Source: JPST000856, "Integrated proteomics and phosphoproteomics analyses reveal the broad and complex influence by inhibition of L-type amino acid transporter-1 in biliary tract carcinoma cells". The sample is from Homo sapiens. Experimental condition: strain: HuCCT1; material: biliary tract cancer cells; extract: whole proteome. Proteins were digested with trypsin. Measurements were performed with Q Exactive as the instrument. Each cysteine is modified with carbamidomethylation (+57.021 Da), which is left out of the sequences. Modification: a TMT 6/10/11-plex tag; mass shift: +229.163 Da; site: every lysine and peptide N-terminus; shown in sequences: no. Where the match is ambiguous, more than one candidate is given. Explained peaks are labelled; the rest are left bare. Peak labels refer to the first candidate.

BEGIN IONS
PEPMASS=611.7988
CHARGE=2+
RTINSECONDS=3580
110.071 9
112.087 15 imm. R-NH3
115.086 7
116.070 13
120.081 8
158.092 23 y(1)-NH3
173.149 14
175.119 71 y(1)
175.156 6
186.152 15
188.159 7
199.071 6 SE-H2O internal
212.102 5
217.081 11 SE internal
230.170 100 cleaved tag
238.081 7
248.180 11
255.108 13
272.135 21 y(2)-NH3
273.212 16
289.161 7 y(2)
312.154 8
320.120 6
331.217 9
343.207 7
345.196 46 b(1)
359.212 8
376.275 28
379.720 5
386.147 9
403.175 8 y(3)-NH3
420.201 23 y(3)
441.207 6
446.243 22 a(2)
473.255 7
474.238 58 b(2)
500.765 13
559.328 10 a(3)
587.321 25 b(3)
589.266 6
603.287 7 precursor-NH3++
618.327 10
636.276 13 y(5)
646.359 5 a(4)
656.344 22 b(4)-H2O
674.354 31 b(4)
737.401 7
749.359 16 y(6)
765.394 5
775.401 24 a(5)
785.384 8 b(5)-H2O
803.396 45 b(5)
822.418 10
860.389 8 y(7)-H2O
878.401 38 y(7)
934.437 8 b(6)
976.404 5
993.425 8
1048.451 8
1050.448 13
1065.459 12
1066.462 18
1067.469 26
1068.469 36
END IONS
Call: N(+0.98)EISEMNR, probability 99%
Modifications: deamidation on N1
Elemental formula: C46[13C]4H84N13[15N]O19S
Precursor error: -2.6 ppm
Intensity explained: 63%
From protein: Keratin, type II cytoskeletal 7 (KRT7, P08729)
Position in protein: 306-313
Species: Homo sapiens
Precursor neutral mass: 1221.583 Da